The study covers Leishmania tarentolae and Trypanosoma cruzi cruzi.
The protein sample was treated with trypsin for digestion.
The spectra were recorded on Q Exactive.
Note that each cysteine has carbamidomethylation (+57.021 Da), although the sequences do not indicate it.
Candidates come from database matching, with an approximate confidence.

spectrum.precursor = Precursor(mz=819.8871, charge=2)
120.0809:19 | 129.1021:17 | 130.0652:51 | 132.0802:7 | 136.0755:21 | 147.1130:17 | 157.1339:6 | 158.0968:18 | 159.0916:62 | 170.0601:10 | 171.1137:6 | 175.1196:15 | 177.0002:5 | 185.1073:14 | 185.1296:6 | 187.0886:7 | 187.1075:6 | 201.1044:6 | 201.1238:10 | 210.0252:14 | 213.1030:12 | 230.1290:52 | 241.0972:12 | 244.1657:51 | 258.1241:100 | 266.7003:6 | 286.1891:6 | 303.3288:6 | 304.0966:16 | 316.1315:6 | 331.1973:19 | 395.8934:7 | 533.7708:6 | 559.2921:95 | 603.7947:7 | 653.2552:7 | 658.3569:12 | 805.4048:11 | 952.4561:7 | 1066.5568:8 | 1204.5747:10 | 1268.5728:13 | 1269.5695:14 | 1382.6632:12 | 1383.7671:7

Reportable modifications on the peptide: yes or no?
Yes: oxidation on M8.

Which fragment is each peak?
120.0809 F immonium, 129.1021 y1-H2O, 147.1130 y1, 157.1339 int AL-CO, 159.0916 W immonium, 185.1296 int AL, 201.1238 int LS, 230.1290 a2, 244.1657 y2, 258.1241 b2, 316.1315 int PMS, 331.1973 y3, 559.2921 y5, 658.3569 y6, 805.4048 y7, 952.4561 y8, 1204.5747 y11-CH4SO, 1268.5728 y11, 1269.5695 y11 isotope

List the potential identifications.
WALSDNFM[Oxidation]VPMSPK (prob. 0.99)

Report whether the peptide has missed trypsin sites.
None present.

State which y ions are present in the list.
y1, y2, y3, y5, y6, y7, y8 and y11.

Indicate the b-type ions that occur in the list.
b2.